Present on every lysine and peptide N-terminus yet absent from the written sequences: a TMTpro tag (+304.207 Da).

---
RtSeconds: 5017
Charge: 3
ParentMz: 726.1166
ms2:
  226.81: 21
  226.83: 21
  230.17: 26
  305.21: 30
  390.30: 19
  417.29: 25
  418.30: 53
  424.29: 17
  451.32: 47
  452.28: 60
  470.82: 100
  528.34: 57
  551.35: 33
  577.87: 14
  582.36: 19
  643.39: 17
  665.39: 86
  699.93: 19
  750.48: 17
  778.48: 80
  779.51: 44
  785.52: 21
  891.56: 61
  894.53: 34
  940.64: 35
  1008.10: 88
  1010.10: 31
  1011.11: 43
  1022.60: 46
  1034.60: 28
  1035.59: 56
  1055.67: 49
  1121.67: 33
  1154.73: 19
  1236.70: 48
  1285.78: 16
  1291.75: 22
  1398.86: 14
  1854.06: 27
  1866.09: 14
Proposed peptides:
  FVNILMVDGKK, confident, 99%
Theoretical neutral mass: 2175.3271 Da
Error: +0.4 ppm
Intensity explained: 60%
Backbone bonds with an ion: 9 of 10
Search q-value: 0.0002
Measured neutral mass: 2175.328 Da
Annotation:
| m/z | ion |
|---|---|
| 305.21 | intact tag |
| 424.29 | a1 |
| 451.32 | y1 |
| 452.28 | b1 |
| 470.82 | y3(2+) |
| 528.34 | y4(2+) |
| 551.35 | b2 |
| 577.87 | y5(2+) |
| 643.39 | y6(2+) |
| 665.39 | b3 |
| 699.93 | y7(2+) |
| 750.48 | a4 |
| 778.48 | b4 |
| 891.56 | b5 |
| 940.64 | y3 |
| 1022.60 | b6 |
| 1055.67 | y4 |
| 1121.67 | b7 |
| 1154.73 | y5 |
| 1236.70 | b8 |
| 1285.78 | y6 |
| 1398.86 | y7 |

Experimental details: enzyme=trypsin. Note that the instrument was Orbitrap Fusion Lumos.